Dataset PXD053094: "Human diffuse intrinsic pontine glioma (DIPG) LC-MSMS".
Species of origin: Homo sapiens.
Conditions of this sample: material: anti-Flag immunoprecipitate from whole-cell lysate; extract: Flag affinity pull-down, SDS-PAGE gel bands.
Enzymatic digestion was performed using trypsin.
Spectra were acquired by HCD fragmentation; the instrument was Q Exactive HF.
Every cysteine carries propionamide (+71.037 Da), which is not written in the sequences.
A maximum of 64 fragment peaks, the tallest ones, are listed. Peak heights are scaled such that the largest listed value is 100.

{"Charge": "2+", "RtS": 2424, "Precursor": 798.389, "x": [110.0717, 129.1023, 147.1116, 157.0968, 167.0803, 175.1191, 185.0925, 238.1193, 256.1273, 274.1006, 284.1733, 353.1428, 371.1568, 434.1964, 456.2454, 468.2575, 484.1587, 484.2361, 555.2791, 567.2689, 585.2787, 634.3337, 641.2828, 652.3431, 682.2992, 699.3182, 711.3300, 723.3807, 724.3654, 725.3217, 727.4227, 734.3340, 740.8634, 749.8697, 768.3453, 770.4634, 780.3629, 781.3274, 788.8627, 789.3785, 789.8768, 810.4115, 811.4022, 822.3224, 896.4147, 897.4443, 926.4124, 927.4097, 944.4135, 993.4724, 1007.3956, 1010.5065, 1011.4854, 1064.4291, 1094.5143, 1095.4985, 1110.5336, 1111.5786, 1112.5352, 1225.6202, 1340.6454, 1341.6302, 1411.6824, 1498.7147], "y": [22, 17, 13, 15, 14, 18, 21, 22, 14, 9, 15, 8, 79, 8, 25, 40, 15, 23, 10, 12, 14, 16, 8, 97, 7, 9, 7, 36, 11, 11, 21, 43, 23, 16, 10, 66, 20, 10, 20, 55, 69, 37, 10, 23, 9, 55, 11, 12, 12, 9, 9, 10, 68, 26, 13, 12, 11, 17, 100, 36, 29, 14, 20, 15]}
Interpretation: PSADLTNSSAPSPSHK - 0.99
Modified residues: none | Chemical formula: C66H106N20O26 | Calculated mass: 1594.7587 Da | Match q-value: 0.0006 | Protein match: Serine/threonine-protein kinase MARK2 (MARK2, Q7KZI7) | Protein positions: 379-394 | Organism: Homo sapiens | Observed mass: 1594.763 Da
Ions assigned: {"1112.54": "y11", "652.34": "y6", "371.16": "b4", "789.88": "precursor-NH3++", "1011.49": "y10", "789.38": "precursor-H2O++", "897.44": "y9", "468.26": "y4", "810.41": "y8", "1225.62": "y12", "723.38": "y7", "1340.65": "y13", "456.25": "a5", "484.24": "b5", "740.86": "y15-H2O++", "238.12": "b3-H2O", "110.07": "imm. H", "185.09": "b2", "1411.68": "y14", "129.10": "y1-H2O", "749.87": "y15++", "634.33": "y6-H2O", "284.17": "y2", "157.10": "a2", "1498.71": "y15", "167.08": "b2-H2O", "256.13": "b3", "1094.51": "y11-H2O", "147.11": "y1", "1095.50": "y11-NH3", "927.41": "b10-NH3", "926.41": "b10-H2O", "768.35": "b8-H2O", "993.47": "y10-H2O", "353.14": "b4-H2O", "682.30": "b7-NH3"}